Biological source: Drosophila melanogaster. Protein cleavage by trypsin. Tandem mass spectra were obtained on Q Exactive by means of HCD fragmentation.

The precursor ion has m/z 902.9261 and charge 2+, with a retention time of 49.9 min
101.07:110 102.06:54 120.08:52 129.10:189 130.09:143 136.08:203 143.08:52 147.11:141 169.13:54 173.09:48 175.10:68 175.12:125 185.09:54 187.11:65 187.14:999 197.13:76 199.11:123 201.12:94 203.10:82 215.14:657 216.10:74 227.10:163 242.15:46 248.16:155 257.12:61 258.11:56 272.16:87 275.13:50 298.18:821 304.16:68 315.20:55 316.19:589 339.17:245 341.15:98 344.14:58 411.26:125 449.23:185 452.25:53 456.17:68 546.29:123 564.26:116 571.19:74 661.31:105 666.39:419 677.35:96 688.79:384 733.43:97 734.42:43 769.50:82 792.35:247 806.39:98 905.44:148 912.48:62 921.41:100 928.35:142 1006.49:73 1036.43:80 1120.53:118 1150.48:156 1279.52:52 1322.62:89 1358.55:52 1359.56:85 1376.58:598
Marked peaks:
m/z 102.06: imm(E)
m/z 129.10: y1-H2O
m/z 130.09: y1-NH3
m/z 147.11: y1
m/z 187.14: a2
m/z 197.13: b2-H2O
m/z 199.11: int. PE-CO
m/z 215.14: b2
m/z 216.10: int. NT
m/z 227.10: int. PE
m/z 248.16: y2
m/z 298.18: b3-H2O
m/z 316.19: b3
m/z 341.15: int. PEN
m/z 411.26: b4-H2O
m/z 449.23: y4
m/z 456.17: int. PEND
m/z 564.26: y5
m/z 571.19: int. PENDD
m/z 677.35: y6
m/z 688.79: y12++
m/z 806.39: y7
m/z 921.41: y8
m/z 1150.48: y10
m/z 1279.52: y11
m/z 1359.56: y12-NH3
m/z 1376.58: y12
Putative IDs:
- TITLPENDDELDSNTK (confidence 0.99)
Modified residues: none
Calculated monoisotopic mass: 1803.8374 Da
Mass error: +0.1 ppm
Protein match: DNA-directed RNA polymerase II subunit RPB2 (Polr2B, P08266)
Protein positions: 872-887
Organism: Drosophila melanogaster